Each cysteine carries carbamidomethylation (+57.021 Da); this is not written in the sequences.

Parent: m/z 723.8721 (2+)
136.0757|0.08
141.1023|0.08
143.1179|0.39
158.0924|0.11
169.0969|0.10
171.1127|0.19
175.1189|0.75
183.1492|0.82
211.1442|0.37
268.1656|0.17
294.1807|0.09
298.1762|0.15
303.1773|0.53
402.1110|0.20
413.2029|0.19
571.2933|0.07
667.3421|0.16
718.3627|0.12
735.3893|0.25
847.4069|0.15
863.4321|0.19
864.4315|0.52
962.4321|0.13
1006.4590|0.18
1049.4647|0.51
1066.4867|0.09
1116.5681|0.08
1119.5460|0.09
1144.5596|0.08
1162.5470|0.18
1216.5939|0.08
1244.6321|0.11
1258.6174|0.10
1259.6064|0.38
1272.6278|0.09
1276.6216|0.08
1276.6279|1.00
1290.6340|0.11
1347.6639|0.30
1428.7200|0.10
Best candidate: VAPLSDEFREGAR (0.99)
Mods: none | Bond coverage: 8 of 12 | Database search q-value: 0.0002 | Protein match: Apolipoprotein A-I (APOA1, A0A3Q2KK07) | Organism: Equus caballus | Observed mass: 1445.730 Da | Stretches of unproven order: S5-D6, F8-E10, G11-A12
Peaks accounted for: 141.1023 = internal AP-28 | 143.1179 = a2 | 158.0924 = y1-17 | 169.0969 = internal AP | 171.1127 = b2 | 175.1189 = y1 | 183.1492 = internal PL-28 | 211.1442 = internal PL | 268.1656 = b3 | 298.1762 = internal PLS | 303.1773 = y3 | 413.2029 = internal PLSD | 571.2933 = y5-17 | 718.3627 = y6-17 | 735.3893 = y6 | 847.4069 = y7-17 | 864.4315 = y7 | 962.4321 = y8-17 | 1049.4647 = y9-17 | 1066.4867 = y9 | 1116.5681 = a10 | 1144.5596 = b10 | 1162.5470 = y10-17 | 1244.6321 = a12 | 1258.6174 = y11-18 | 1259.6064 = y11-17 | 1272.6278 = b12 | 1276.6279 = y11 | 1347.6639 = y12

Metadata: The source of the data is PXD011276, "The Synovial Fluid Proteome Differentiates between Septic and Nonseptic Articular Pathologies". Organism(s): Equus caballus. The study profiles the equine synovial fluid proteome to find protein markers that separate septic from non-septic joint disease, and osteoarthritis from osteochondrosis. Synovial fluid from clinically diagnosed horses and from healthy abattoir joints was compared by label-free quantitative proteomics. The runs here cover the healthy, osteoarthritis and osteochondrosis groups. Sample details: material: synovial fluid; health: osteochondrosis; extract: ProteoMiner low-abundance protein enrichment, on-bead tryptic digest. Peptides were produced with trypsin as the protease. These spectra were measured on Q Exactive.